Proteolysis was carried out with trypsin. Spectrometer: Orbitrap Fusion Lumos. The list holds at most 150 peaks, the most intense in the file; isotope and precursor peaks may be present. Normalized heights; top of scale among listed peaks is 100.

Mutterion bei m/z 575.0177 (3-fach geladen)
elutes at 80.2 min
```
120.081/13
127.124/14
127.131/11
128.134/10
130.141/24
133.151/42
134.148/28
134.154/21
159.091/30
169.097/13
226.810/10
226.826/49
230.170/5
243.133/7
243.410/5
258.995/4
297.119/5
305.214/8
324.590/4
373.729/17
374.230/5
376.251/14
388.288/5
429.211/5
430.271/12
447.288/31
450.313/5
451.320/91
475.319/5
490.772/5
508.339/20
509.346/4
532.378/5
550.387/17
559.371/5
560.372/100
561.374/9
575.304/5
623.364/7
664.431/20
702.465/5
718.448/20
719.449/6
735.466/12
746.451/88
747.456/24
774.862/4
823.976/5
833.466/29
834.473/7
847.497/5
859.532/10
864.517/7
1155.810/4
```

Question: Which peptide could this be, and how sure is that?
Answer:
1. (tmtpro)-AAIWIEANVK(tmtpro) - 99%

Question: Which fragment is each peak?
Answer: 127.124 is tag reporter; 127.131 is tag reporter; 128.134 is tag reporter; 130.141 is tag reporter; 133.151 is tag reporter; 134.148 is tag reporter; 134.154 is tag reporter; 159.091 is imm. W; 243.133 is int. IE; 305.214 is whole tag; 376.251 is b1+; 429.211 is int. WIE; 447.288 is b2+; 451.320 is y1+; 532.378 is a3+; 550.387 is y2+; 560.372 is b3+; 561.374 is b3+ isotope; 664.431 is y3+; 718.448 is y4-NH3+; 719.449 is y4-NH3+ isotope; 735.466 is y4+; 746.451 is b4+; 747.456 is b4+ isotope; 859.532 is b5+; 864.517 is y5+

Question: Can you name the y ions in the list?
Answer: y1, y2, y3, y4 and y5.